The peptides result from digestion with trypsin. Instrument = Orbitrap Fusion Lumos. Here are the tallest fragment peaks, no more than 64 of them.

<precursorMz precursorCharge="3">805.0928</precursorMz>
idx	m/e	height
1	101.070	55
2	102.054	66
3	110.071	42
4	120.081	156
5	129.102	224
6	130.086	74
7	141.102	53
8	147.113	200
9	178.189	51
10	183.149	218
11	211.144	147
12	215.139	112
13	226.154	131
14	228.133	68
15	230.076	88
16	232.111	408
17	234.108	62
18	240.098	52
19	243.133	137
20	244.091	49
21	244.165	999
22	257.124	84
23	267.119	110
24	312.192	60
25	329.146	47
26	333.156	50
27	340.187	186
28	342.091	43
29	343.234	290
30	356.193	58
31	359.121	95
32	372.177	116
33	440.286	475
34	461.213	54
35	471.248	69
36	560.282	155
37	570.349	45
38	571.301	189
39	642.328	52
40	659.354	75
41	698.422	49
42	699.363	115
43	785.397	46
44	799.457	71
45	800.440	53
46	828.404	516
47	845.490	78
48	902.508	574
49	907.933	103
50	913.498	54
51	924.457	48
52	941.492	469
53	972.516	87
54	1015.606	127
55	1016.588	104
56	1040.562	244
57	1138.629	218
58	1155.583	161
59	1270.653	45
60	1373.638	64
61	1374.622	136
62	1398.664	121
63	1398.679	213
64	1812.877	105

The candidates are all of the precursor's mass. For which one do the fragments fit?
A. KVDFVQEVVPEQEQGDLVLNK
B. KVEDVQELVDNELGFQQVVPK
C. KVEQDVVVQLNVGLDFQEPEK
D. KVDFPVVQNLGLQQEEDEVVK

(B)

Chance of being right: 0.99
Fragment matches: y1 147.113 | y2 244.165 | y3 343.234 | y6 698.422 | y7 845.490 | y8 902.508 | y9 1015.606 | b5 571.301 | b6 699.363 | b7 828.404 | b8 941.492 | b8^2 471.248 | b9 1040.562 | b10 1155.583 | b12 1398.679 | y1-H2O 129.102 | y1-NH3 130.086 | y2-H2O 226.154 | b2-NH3 211.144 | b3-NH3 340.187 | b8-NH3 924.457 | a8 913.498 | int(EL-CO) 215.139 | int(VQ) 228.133 | int(DN) 230.076 | int(EL) 243.133 | int(NE) 244.091 | int(QQ) 257.124 | int(VDN) 329.146 | int(GFQ) 333.156 | int(QQV) 356.193 | int(DNE) 359.121 | int(GFQQ) 461.213 | Imm-Q 101.070 | Imm-E 102.054 | Imm-F 120.081